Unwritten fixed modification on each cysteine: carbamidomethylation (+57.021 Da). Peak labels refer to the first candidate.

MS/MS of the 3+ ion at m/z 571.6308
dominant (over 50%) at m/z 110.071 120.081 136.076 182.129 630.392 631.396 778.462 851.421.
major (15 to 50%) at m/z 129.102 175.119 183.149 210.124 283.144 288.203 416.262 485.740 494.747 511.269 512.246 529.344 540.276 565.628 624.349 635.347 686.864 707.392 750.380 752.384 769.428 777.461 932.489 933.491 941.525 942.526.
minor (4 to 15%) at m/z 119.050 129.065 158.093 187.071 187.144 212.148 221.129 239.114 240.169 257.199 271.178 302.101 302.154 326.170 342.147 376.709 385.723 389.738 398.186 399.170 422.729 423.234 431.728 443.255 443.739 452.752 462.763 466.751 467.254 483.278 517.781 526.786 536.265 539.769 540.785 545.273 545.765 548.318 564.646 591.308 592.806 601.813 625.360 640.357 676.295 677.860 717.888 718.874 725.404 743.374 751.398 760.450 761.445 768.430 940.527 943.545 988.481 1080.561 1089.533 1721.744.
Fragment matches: no assignments
Candidate peptides: not identified
Neutral mass: 1711.871 Da

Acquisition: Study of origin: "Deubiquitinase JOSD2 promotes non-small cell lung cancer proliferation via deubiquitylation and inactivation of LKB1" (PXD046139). Taxon: Homo sapiens. The protein sample was treated with trypsin for digestion. Acquisition: HCD on Q Exactive Plus.